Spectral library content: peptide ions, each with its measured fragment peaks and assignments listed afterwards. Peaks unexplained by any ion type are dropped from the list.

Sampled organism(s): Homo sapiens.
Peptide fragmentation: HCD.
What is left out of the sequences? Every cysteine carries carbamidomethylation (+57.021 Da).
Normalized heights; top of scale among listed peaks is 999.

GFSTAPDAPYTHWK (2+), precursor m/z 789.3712
120.081	192	immonium F
129.103	61	y1-H2O
136.076	39	immonium Y
177.103	155	a2
205.098	136	b2
213.088	60	PD internal
274.120	74	b3-H2O
284.125	77	APD internal
292.131	61	b3
324.147	36	HW internal
333.194	77	y2
375.168	124	b4-H2O
436.222	64	a5
446.205	112	b5-H2O
464.215	50	b5
470.253	109	y3
499.234	28	PYTH internal
557.772	216	y9++
571.302	69	y4
593.290	55	y10++
813.404	28	y6-H2O
831.418	270	y6
902.455	289	y7
1017.485	90	y8
1096.529	43	y9-H2O
1114.537	999	y9
1185.573	116	y10
1286.624	46	y11
1373.651	29	y12
P(correct): 99%

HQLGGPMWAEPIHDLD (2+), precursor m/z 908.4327
110.072	448	immonium H
248.115	72	b2-H2O
249.099	306	b2-NH3
253.094	119	HD internal
266.126	999	b2
348.206	39	PIH internal
361.200	195	b3-H2O
366.179	79	IHD internal
379.211	258	b3
436.232	132	b4
463.230	91	PIHD internal
481.205	43	y4-H2O
493.256	155	b5
499.217	460	y4
576.315	79	PIHDL internal
709.356	799	y6
721.347	168	b7
727.859	362	b13++
785.371	614	b14++
785.872	725	b14++ M+1
820.390	104	y7-H2O
830.901	33	y15-H2O++
831.400	75	y15-NH3++
838.402	129	y7
839.907	190	y15++
841.913	684	b15++
899.426	354	precursor-H2O++
899.930	522	precursor-NH3++
978.467	195	b9
1095.517	140	y9
1107.509	612	b10
1317.651	303	b12
1323.628	81	y11
1380.634	83	y12
1437.652	241	y13
1550.742	442	y14
1552.724	216	b14-NH3
P(correct): 99%

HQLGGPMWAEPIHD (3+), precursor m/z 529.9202
110.072	113	immonium H
159.092	999	immonium W
173.093	49	AE-CO internal
201.088	82	AE internal
241.125	49	y4++
258.125	52	WA internal
266.126	94	b2
271.105	434	y2
295.658	217	b6++
348.206	38	PIH internal
384.190	40	y3
434.205	87	y7++
454.218	166	b8++
463.229	43	y4-H2O
477.245	116	EPIH internal
481.243	573	y4
489.735	48	b9++
493.254	763	b5
592.275	253	y5-H2O
610.286	235	y5
681.323	565	y6
693.354	60	a7
721.349	976	b7
849.391	70	y7-H2O
867.403	337	y7
907.426	97	b8
998.448	40	y8
P(correct): 99%